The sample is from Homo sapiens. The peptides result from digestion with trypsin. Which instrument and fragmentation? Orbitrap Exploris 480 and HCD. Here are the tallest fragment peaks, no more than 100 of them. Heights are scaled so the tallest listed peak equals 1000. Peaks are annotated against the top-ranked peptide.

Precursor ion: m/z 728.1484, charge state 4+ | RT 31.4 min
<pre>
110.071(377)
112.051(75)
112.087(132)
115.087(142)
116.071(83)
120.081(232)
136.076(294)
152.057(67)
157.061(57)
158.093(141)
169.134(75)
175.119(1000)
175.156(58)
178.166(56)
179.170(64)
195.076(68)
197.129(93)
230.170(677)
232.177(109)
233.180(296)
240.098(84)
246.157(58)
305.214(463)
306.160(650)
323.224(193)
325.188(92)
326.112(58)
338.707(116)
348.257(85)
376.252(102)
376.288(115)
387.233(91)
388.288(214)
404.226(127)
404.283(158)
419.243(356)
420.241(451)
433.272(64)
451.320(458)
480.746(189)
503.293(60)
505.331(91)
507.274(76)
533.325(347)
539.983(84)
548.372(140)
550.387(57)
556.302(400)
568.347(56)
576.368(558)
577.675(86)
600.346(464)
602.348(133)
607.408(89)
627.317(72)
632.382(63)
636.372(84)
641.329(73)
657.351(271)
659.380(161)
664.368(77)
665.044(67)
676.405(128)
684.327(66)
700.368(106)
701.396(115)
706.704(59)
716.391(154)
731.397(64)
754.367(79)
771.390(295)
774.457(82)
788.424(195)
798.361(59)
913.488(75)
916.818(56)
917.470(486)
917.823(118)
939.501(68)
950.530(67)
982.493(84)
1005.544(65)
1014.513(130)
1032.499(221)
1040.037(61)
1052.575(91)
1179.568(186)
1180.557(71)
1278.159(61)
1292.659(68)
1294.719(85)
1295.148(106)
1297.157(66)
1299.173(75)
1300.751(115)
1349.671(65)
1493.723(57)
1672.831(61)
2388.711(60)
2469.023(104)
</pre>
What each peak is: [(175.12, "y1"), (404.23, "y3"), (503.29, "y4"), (600.35, "y5"), (701.40, "y6"), (788.42, "y7"), (917.47, "y8"), (1032.50, "y9"), (1179.57, "y10"), (1292.66, "y11"), (1349.67, "y12"), (1493.72, "y14"), (676.41, "b3"), (338.71, "b3++"), (387.23, "b4++"), (539.98, "b11+++"), (577.68, "b12+++"), (665.04, "b14+++"), (158.09, "y1-NH3"), (659.38, "b3-NH3"), (1052.58, "b15-H2O++"), (325.19, "int PVQ"), (112.09, "R-NH3 immonium"), (120.08, "F immonium"), (305.21, "tag ion")]
First choice: [+304.2071]-RTNPPGGK[+304.2071]GSGIFDESTPVQTR [99%]
PTMs: a TMTpro tag on the N-terminus and a TMTpro tag on K8
Calculated monoisotopic mass: 2908.5652 Da
Matched intensity: 31%
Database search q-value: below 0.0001
Protein match: Jupiter microtubule associated homolog 2 (JPT2, Q9H910)
Protein positions: 60-81
Residues whose order the peaks leave open: R1-N3, P5-K8, G9-S10, Q20-T21